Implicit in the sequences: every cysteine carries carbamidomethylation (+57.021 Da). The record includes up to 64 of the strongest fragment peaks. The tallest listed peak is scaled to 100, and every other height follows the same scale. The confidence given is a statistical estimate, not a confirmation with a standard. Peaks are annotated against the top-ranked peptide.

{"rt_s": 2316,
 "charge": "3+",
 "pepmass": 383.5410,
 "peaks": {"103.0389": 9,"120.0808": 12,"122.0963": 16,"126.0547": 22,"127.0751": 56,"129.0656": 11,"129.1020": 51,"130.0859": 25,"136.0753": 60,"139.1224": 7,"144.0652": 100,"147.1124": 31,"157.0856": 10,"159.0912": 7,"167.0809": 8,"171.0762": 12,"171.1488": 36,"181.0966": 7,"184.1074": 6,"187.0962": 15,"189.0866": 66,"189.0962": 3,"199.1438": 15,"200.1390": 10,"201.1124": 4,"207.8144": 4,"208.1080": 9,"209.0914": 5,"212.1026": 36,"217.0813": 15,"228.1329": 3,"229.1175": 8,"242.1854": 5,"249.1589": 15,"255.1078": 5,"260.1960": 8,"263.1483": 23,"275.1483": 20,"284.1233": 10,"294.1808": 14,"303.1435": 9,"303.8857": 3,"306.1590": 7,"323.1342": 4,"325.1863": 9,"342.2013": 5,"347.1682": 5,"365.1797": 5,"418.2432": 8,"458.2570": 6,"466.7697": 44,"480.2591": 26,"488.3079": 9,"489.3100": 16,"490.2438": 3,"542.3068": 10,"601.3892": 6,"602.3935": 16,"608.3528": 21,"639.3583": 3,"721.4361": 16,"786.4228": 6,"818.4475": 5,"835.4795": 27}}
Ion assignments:
y1: 147.1124
y2: 294.1808
y3: 480.2591
y4: 608.3528
y5: 721.4361
y6: 835.4795
y6²⁺: 418.2432
y7²⁺: 466.7697
b2: 217.0813
y1-H2O: 129.1020
y1-NH3: 130.0859
y6-NH3: 818.4475
y7-NH3²⁺: 458.2570
a2: 189.0866
int(PNI): 325.1863
int(NIKW): 542.3068
int(PNIKW): 639.3583
int(PNIKWF): 786.4228
F immonium: 120.0808
W immonium: 159.0912
Call: DTPNIKWFK
Match probability: 0.99
Next best: none in contention
Calculated monoisotopic mass: 1147.6026 Da | Explained intensity: 38% | Bond coverage: 7 of 8 | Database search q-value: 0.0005 | From protein: Titin (TTN, Q8WZ42) | Location: 12259-12267 | Organism: Homo sapiens | Measured neutral mass: 1147.601 Da | Stretches of unproven order: D1-T2

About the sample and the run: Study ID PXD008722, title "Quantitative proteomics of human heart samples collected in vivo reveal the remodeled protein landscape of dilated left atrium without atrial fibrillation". The sample analysed here came from Homo sapiens. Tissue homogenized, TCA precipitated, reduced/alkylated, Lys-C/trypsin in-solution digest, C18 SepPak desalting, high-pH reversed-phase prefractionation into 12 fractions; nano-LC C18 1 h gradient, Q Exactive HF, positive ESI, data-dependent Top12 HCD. Sample conditions: material: right atrium biopsy; clinical group: mitral valve regurgitation; fraction: 3. The sample was digested using trypsin. MS2 fragmentation method: HCD.